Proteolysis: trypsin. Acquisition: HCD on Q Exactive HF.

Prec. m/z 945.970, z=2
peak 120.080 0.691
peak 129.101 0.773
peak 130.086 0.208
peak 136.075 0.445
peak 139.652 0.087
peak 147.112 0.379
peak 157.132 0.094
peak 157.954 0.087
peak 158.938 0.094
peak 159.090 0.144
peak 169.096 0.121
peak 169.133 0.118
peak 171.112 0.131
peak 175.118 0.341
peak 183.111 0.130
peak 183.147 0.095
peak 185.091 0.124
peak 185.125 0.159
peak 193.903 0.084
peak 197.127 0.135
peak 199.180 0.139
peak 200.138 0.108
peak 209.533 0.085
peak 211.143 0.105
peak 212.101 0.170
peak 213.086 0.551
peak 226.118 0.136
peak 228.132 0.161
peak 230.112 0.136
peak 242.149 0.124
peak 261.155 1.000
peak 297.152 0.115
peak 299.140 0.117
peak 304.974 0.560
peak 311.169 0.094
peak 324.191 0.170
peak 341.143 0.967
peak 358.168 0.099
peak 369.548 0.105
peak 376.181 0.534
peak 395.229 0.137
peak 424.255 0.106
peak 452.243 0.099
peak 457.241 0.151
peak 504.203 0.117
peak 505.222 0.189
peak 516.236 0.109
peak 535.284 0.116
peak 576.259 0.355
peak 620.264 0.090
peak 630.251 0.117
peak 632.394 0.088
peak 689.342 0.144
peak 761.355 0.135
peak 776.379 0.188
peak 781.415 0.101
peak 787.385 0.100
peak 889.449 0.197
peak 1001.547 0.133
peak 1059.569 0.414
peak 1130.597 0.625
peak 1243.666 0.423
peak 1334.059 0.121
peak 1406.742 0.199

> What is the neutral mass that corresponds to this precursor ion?
Taking the proton mass 1.00728 off the m/z and then multiplying by 2 gives 1889.925 Da.

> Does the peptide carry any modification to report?
Reportable modification: yes; deamidation on N16.

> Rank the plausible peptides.
GSPDQYLAGLLSLAEN(deam)NK, probability 90% or GSPDQYLAGLLSLAENN(deam)K, probability 5%
These differ only in where the modification sits.

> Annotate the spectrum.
[(147.112, "y1 +K"), (261.155, "y2 +N"), (376.181, "y3 +N(deam)"), (505.222, "y4 +E"), (576.259, "y5 +A"), (689.342, "y6 +L"), (776.379, "y7 +S"), (889.449, "y8 +L"), (1059.569, "y10 +GL"), (1130.597, "y11 +A"), (1406.742, "y13 +YL"), (129.101, "y1-H2O"), (130.086, "y1-NH3"), (358.168, "y3-H2O"), (630.251, "b6-H2O"), (242.149, "internal LAG"), (341.143, "internal PDQ"), (504.203, "internal PDQY"), (136.075, "immonium Y")]